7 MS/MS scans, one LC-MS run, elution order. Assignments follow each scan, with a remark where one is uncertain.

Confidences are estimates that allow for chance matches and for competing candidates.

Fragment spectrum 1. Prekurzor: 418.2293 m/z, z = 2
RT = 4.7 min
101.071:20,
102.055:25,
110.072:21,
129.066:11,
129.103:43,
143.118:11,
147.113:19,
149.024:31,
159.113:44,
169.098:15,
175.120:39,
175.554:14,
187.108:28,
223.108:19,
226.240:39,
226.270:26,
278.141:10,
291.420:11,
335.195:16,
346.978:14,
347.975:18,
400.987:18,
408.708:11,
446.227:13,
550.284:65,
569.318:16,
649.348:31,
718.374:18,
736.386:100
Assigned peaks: 147.113 -> y1 +K, 335.195 -> y3 +TS, 550.284 -> y5 +SQ, 649.348 -> y6 +V, 736.386 -> y7 +S, 187.108 -> b2 +VS, 129.103 -> y1-H2O, 446.227 -> y4-NH3, 718.374 -> y7-H2O, 169.098 -> b2-H2O, 159.113 -> a2, 101.071 -> immonium Q
Putative peptide: VSVSQTSK, 90%
Formula: C34H62N10O14
Bond coverage: 5 of 7
Protein: Coagulation factor IX (F9, P00740)

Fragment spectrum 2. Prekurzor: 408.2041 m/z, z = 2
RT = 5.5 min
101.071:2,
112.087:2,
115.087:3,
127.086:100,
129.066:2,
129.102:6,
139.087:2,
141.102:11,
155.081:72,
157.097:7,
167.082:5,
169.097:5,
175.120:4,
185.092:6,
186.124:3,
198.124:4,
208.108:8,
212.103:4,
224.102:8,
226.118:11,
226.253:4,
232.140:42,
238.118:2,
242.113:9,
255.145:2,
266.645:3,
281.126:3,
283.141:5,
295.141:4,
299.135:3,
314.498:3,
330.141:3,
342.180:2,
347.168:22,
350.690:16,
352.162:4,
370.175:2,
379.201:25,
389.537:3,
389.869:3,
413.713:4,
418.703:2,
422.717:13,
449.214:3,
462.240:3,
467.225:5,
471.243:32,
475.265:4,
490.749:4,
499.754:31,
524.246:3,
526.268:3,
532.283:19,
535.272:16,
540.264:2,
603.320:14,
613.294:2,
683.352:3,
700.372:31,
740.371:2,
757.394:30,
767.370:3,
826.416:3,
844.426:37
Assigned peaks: 175.120 -> y1 +R, 347.168 -> y3 +GD, 155.081 -> b2 +GP, 242.113 -> b3 +S, 370.175 -> b4 +Q, 526.268 -> b6 +VG, 330.141 -> y3-NH3, 740.371 -> y7-H2O, 224.102 -> b3-H2O, 352.162 -> b4-H2O, 127.086 -> a2, 342.180 -> a4, 101.071 -> immonium Q, 112.087 -> immonium R-NH3
Putative peptide: GPSQVGDR, 55%
Likely interfering peptide: GPAGPSGPAGKDGR (3+), giving 226.118 -> b3, 232.140 -> y2, 283.141 -> b4, 467.225 -> b6, 475.265 -> y4, 524.246 -> b7, 532.283 -> y5, 603.320 -> y6, 700.372 -> y7, 757.394 -> y8, 844.426 -> y9

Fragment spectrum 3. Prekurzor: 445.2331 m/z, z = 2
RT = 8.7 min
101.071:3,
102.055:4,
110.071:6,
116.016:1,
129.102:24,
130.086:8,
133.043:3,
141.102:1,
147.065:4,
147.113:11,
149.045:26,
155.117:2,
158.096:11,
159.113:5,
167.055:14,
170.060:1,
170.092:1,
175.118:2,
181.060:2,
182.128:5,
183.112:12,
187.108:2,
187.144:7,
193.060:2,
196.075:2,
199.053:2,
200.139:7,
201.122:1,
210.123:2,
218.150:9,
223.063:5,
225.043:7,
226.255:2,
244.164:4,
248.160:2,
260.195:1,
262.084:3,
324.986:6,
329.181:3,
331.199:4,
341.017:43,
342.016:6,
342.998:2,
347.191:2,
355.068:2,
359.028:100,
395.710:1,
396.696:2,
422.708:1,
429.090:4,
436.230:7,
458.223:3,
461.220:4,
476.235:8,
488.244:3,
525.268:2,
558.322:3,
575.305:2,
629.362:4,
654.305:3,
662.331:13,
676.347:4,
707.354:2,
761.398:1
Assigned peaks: 147.113 -> y1 +K, 218.150 -> y2 +A, 347.191 -> y3 +E, 476.235 -> y4 +E, 575.305 -> y5 +V, 662.331 -> y6 +S, 761.398 -> y7 +V, 129.102 -> y1-H2O, 130.086 -> y1-NH3, 201.122 -> y2-NH3, 329.181 -> y3-H2O, 458.223 -> y4-H2O, 210.123 -> b2-H2O, 525.268 -> b5-H2O, 654.305 -> b6-H2O, 101.071 -> a1, 200.139 -> a2, 436.230 -> p-H2O++, 102.055 -> immonium E
Putative peptide: QVSVEEAK, 99%
Formula: C37H64N10O15
Bond coverage: 7 of 7
Protein: Ras-related protein Ral-A (RALA, P11233)

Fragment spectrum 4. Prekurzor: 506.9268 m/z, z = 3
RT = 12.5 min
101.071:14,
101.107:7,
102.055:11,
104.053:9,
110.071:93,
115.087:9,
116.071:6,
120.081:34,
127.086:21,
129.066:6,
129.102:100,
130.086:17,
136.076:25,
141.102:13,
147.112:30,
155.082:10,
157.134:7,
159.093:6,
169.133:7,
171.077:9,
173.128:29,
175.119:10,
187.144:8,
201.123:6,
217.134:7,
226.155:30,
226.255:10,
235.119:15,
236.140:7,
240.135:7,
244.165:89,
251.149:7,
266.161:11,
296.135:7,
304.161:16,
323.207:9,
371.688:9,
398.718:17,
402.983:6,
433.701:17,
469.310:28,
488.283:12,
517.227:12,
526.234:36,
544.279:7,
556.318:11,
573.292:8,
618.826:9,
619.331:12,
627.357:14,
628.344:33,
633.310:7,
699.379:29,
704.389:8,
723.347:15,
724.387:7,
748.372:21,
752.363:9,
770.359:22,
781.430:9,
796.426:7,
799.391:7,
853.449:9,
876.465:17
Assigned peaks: none
Putative peptide: unknown

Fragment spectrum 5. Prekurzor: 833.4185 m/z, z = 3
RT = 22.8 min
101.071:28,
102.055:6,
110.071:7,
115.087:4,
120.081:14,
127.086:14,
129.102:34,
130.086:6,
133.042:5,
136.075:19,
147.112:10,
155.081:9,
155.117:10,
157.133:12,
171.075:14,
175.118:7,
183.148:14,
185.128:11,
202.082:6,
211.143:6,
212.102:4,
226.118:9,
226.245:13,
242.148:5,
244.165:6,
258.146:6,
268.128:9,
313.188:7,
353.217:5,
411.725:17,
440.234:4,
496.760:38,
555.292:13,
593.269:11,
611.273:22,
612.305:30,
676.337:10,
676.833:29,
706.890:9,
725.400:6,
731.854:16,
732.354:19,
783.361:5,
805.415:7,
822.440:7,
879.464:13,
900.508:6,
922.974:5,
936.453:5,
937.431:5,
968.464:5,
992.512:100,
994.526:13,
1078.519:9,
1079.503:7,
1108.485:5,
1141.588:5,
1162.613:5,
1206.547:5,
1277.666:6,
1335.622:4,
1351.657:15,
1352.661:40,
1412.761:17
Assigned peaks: none
Putative peptide: unidentified

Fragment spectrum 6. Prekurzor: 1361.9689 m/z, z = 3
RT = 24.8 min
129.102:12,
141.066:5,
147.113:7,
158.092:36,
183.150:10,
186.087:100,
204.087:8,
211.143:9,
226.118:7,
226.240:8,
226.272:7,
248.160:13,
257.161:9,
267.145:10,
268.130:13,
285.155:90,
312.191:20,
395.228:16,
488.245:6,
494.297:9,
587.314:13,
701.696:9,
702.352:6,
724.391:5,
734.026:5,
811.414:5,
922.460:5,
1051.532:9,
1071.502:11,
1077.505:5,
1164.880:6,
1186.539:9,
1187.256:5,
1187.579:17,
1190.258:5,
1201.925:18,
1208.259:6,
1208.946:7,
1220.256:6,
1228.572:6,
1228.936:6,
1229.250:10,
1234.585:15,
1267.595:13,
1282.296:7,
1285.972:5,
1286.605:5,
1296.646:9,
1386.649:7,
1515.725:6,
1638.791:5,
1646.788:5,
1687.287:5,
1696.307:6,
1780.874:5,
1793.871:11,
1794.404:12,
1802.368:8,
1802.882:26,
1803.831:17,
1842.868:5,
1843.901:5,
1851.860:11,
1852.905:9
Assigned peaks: none
Putative peptide: no peptide assigned

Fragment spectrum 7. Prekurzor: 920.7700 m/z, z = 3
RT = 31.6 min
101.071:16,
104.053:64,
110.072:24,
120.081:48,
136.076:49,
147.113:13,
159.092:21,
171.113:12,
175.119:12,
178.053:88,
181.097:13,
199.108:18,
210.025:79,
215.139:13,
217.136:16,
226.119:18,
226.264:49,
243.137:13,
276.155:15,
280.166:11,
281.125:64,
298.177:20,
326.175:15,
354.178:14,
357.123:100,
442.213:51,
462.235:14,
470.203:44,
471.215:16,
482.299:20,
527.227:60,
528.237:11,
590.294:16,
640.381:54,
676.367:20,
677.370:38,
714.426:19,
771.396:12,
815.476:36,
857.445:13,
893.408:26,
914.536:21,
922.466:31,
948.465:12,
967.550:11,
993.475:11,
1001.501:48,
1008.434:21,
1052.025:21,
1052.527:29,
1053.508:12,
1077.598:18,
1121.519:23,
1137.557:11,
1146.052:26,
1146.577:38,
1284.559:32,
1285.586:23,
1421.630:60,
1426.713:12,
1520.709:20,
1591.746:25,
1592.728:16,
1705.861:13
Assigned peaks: none
Putative peptide: unknown

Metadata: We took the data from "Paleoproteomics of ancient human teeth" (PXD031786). organism=Homo sapiens. Sample details: material: ancient tooth. The peptides come from proteins digested with trypsin. Analysis was carried out on Orbitrap Exploris 480.